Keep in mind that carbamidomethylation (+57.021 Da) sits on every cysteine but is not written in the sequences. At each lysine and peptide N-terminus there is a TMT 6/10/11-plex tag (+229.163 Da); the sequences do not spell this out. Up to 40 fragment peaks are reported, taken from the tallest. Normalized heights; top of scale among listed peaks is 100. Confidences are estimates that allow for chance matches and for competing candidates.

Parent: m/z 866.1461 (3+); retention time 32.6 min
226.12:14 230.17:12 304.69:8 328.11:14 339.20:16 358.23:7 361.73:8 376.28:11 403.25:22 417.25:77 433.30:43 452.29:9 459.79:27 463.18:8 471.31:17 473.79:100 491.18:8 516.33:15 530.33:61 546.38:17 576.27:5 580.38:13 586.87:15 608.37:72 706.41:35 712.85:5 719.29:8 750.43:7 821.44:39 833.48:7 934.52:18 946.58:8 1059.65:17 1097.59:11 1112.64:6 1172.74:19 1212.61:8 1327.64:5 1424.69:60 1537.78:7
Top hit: QLHPQLLLPDDYLDCLGK [99%]
Formula: C112[13C]8H192N26[15N]2O33S
Calculated mass: 2595.4136 Da
Precursor error: +1.1 ppm
Intensity explained: 90%
Bond coverage: 16 of 17
Order not shown by the fragments: P4-Q5
Annotated peaks: b6^2+ = 473.79; b5^2+ = 417.25; b3 = 608.37; b7^2+ = 530.33; y10 = 1424.69; y2 = 433.30; y5 = 821.44; y4 = 706.41; b8 = 1172.74; y6 = 934.52; b2 = 471.31; b7 = 1059.65; y3 = 546.38; internal-PQL = 339.20; b8^2+ = 586.87; internal-PDD = 328.11; internal-PQ = 226.12; a3 = 580.38; whole tag = 230.17; y7 = 1097.59; y1 = 376.28; internal-PQLL = 452.29; internal-PDDYLD = 719.29; internal-PDDY = 491.18; b6 = 946.58; y8 = 1212.61; b3^2+ = 304.69; b1 = 358.23; y11 = 1537.78; b11^2+ = 750.43; b5 = 833.48; y9 = 1327.64; y10^2+ = 712.85

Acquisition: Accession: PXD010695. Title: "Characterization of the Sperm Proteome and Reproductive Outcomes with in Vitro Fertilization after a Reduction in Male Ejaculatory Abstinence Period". The sample analysed here came from Homo sapiens. Sample conditions: material: sperm from semen; clinical group: normal. enzyme=trypsin. Acquired on Orbitrap Fusion with HCD.